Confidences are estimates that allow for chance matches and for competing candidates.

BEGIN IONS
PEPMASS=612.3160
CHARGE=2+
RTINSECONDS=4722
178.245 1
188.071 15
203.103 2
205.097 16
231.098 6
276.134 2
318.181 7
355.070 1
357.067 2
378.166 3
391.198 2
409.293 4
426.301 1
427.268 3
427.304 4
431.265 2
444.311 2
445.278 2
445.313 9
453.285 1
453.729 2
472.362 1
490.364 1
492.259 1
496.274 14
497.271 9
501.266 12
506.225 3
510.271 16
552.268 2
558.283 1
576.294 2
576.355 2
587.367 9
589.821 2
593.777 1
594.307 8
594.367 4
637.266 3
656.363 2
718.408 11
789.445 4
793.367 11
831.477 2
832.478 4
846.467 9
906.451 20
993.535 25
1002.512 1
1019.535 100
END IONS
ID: TEFQMRLLW
Certainty: 99%
Modified residues: none
Chemical formula: C57H86N14O14S
Calculated monoisotopic mass: 1222.6169 Da
Precursor error: +0.5 ppm
Cleavages seen: 7 of 8
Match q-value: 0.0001
Measured neutral mass: 1222.617 Da
Residues whose order the peaks leave open: T1-E2
Ion assignments: 203.103 = a2, 205.097 = y1, 231.098 = b2, 276.134 = internal FQ, 318.181 = y2, 378.166 = b3, 431.265 = y3, 453.729 = b7^2+, 497.271 = y7^2+, 501.266 = b8-18^2+, 506.225 = b4, 510.271 = b8^2+, 587.367 = y4, 637.266 = b5, 718.408 = y5, 793.367 = b6, 846.467 = y6, 906.451 = b7, 993.535 = y7, 1002.512 = b8-17, 1019.535 = b8

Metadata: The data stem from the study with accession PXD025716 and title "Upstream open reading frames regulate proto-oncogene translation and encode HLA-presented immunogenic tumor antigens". Derived from Homo sapiens. Immunopeptidome study searching for HLA class I ligands derived from upstream open reading frames (uORFs) in malignant and benign tissues to find tumor-associated antigens. This deposit holds only benign CD34-enriched hematopoietic progenitor cells from five donors, each measured in 3 to 5 technical replicate injections. No enzymatic digestion preceded the measurement of these peptides. The peptide ions were fragmented by CID.